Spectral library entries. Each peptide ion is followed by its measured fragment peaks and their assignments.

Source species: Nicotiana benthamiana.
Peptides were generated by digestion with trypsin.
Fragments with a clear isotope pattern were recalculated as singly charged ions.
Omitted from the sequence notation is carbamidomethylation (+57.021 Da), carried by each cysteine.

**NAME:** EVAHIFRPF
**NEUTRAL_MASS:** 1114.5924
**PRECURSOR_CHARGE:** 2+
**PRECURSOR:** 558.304
peak_mz  Intensity  Ion
101.071  4
102.055  11  a1
110.071  36  imm H
120.081  15  imm F
128.107  7
129.102  12
130.086  5
136.076  8
143.118  4
147.113  13
159.091  3
173.128  88
175.119  7
181.108  7  internal-AH-CO
183.113  9
183.149  7
187.107  4
187.144  22
192.076  4
197.128  4
199.144  2
199.180  6
201.123  64  a2
209.103  19  internal-AH
211.108  5  b2-H2O
211.144  5
215.139  14
223.155  5  internal-HI-CO
225.123  2
227.139  2
227.175  5
229.118  14  b2
231.113  4
243.134  4
244.165  3
247.108  2
251.150  6  internal-HI
262.140  5
263.139  17  y2
275.172  3
288.203  7
304.177  3  internal-FR
311.136  3
322.187  3  internal-AHI
330.165  5
345.225  3
360.193  3
372.159  7
372.224  3
376.149  4
386.202  4
391.209  13
409.207  11
417.219  5
417.259  4  internal-IFR
418.232  6  b7-H2O 2+
419.203  15  b4-H2O
419.240  11  y3
427.236  4  b7 2+
437.214  19  b4
484.768  2
489.234  3
500.256  2
501.200  6
503.284  11
522.294  10
526.783  3
527.271  2
531.252  2
532.284  5  b5-H2O
564.255  5
566.308  65  y4
602.288  6
613.339  2
614.301  7
616.363  2
623.338  12
675.362  5
676.347  3
677.341  17
679.393  79  y5
719.402  3
727.387  6
745.407  4
760.373  2
786.402  22
788.450  9
816.451  100  y6
836.441  2  b7-NH3
853.465  2  b7
856.427  5
887.488  92  y7
897.432  9
901.533  16
915.445  39
929.544  4
950.519  7  b8
986.555  8  y8
1097.589  77
1115.599  77  prec
Match probability: 0.99